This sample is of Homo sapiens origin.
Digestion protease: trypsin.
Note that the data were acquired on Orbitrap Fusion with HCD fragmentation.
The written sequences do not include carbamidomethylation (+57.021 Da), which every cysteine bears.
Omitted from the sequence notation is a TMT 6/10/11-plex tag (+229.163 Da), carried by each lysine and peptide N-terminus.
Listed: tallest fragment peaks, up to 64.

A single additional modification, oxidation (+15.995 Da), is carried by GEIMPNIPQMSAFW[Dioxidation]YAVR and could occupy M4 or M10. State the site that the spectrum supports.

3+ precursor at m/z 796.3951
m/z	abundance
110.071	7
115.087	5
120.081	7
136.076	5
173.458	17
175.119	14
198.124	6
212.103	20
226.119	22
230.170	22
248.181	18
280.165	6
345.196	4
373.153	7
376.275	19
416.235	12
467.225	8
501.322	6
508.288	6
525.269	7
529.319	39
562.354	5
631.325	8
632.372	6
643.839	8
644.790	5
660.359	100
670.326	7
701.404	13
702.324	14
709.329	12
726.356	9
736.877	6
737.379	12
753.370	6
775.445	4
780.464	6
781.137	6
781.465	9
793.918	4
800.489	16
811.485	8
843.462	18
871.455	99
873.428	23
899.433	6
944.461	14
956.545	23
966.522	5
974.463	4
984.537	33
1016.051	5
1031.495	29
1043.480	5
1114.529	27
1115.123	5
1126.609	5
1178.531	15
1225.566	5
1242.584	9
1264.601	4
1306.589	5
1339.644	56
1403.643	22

The ions b4 at 660.359, b6 at 871.455 and b7 at 984.537 fit M10 and not M4. Assigned site M10: GEIMPNIPQM[Oxidation]SAFW[Dioxidation]YAVR.

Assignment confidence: 90%
Annotation: 120.081 is imm F | 136.076 is imm Y | 175.119 is y1 | 198.124 is internal-PQ-CO | 212.103 is internal-PN | 226.119 is internal-PQ | 230.170 is intact tag | 373.153 is internal-PQM[Oxidation] | 416.235 is b2 | 501.322 is a3 | 508.288 is y4 | 529.319 is b3 | 644.790 is y10-H2O²⁺ | 660.359 is b4 | 670.326 is y11-CH4SO²⁺ | 702.324 is y11²⁺ | 709.329 is y5-NH3 | 726.356 is y5 | 843.462 is a6 | 871.455 is b6 | 873.428 is y6 | 944.461 is y7 | 956.545 is a7 | 966.522 is b7-H2O | 984.537 is b7 | 1031.495 is y8 | 1114.529 is y9-CH4SO | 1178.531 is y9 | 1242.584 is y10-CH4SO | 1306.589 is y10 | 1339.644 is y11-CH4SO | 1403.643 is y11